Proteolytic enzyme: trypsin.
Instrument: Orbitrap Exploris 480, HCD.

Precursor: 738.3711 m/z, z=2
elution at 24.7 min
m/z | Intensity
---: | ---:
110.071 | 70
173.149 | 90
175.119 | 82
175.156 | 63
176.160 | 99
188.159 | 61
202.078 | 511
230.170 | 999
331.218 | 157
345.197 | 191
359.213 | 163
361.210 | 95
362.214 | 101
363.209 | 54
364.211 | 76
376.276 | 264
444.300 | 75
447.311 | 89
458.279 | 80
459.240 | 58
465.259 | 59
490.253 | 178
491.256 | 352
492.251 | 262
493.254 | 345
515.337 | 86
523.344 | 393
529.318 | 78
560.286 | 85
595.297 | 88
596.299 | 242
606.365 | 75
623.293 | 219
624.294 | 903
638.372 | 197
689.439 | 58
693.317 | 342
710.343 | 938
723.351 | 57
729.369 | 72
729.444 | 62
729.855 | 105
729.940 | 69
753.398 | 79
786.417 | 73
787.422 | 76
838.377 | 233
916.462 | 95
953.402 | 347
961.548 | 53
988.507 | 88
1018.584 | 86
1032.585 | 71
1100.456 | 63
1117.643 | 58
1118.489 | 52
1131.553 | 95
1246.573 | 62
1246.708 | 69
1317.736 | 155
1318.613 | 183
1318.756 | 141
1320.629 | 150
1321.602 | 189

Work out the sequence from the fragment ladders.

Precursor: m/z 738.3711; charge: 2+; neutral mass: 1474.728 Da.

y ladder, starting at 19.018 for water plus a proton, read from the C-terminus:
y1 376.276: +357.258 = K(+229.16)
y2 523.344: +147.068 = F
y3 638.372: +115.028 = D
y4 753.398: +115.026 = perhaps D
y5 916.462: +163.064 = Y
y7 1131.553: +215.091 = a gap (could be N + T, or Q + S, in either order)
Step from the final y ion to the whole peptide (MH+): 344.18 = D with the terminal +229.16

b ladder, starting at 1.007 for a proton, read from the N-terminus:
b1 345.197: +344.190 = D with the terminal +229.16
b2 459.240: +114.043 = N
b3 560.286: +101.046 = T
b4 723.351: +163.065 = Y
b5 838.377: +115.026 = perhaps D
b6 953.402: +115.025 = D
End of the b ladder to MH+ - H2O: 504.32 = a gap (could be F + K(+229.16), in either order)

Reading, N- to C-terminus: (+229.16)-DNTY[gap 115.026]DFK(+229.16) (unresolved stretches are given as masses).

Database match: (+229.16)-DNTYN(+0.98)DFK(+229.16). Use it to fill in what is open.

115.026: N(+0.98), 115.027 by calculation
The whole peptide comes to 1474.735 Da, against 1474.728 measured.

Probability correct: 0.99
Identified fragments: 230.17 cleaved tag; 523.34 y2; 953.40 b6; 376.28 y1; 838.38 b5; 638.37 y3; 345.20 b1; 729.86 parent-NH3²⁺; 916.46 y5; 1131.55 y7; 560.29 b3; 753.40 y4; 729.37 parent-H2O²⁺; 459.24 b2; 723.35 b4